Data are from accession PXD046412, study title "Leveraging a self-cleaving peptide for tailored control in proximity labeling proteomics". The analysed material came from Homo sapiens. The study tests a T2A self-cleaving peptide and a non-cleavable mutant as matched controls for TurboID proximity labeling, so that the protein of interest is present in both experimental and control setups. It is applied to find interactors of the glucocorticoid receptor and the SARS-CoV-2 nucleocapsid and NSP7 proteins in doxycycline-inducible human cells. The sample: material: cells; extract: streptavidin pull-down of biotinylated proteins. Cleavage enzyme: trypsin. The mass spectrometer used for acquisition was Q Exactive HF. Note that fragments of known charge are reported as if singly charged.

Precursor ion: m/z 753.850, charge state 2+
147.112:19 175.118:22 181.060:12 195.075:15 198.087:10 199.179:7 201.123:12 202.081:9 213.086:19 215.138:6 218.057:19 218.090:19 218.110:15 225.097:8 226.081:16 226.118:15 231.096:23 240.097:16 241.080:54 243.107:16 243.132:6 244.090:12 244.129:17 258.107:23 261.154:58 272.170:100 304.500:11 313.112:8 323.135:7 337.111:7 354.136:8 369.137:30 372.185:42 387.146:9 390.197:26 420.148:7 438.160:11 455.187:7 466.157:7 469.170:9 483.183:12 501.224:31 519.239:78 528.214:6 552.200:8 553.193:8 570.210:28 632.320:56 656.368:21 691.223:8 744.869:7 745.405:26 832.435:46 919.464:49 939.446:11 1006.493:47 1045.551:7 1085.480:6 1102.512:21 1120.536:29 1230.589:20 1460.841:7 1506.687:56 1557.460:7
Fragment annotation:
mz,ion
147.112,y1
261.154,y2
390.197,y3
519.239,y4
632.320,y5
745.405,y6
832.435,y7
919.464,y8
1006.493,y9
1120.536,y10
387.146,b3
244.129,y2-NH3
372.185,y3-H2O
501.224,y4-H2O
1102.512,y10-H2O
1230.589,y11-H2O
241.080,b2-H2O
369.137,b3-H2O
483.183,b4-H2O
570.210,b5-H2O
231.096,a2
1506.687,precursor
201.123,SL internal
202.081,NS internal
215.138,LE-CO internal
226.081,EN-H2O internal
240.097,EQ-H2O internal
243.107,QN internal
243.132,LE internal
244.090,EN internal
258.107,EQ internal
Leading candidate: EEQNSSSLLEENK
Conf.: 98%
Intensity explained: 67%; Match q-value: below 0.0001